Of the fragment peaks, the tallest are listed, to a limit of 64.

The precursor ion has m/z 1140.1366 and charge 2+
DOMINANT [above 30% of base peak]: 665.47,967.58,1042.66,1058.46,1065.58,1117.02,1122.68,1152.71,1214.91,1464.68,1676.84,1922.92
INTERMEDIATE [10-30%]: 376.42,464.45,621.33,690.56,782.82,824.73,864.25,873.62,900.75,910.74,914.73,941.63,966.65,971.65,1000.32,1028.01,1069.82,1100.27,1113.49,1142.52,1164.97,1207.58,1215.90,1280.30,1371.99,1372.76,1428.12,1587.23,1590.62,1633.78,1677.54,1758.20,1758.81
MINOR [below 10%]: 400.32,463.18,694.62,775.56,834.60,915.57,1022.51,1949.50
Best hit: (+26.02)-LLEAQIASGGVVDPVNSVFLPK 40%
Precursor neutral mass: 2278.259 Da
Assignments: 1214.91 = y11 | 1676.84 = b17 | 1922.92 = b19 | 1065.58 = b11 | 690.56 = y6 | 966.65 = b10 | 1215.90 = y11+i | 824.73 = a8 | 1428.12 = y14 | 694.62 = b6 | 834.60 = b8-H2O

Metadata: The analysed material came from Homo sapiens. Protein cleavage by trypsin. Fragment m/z values are accurate only to about 0.5.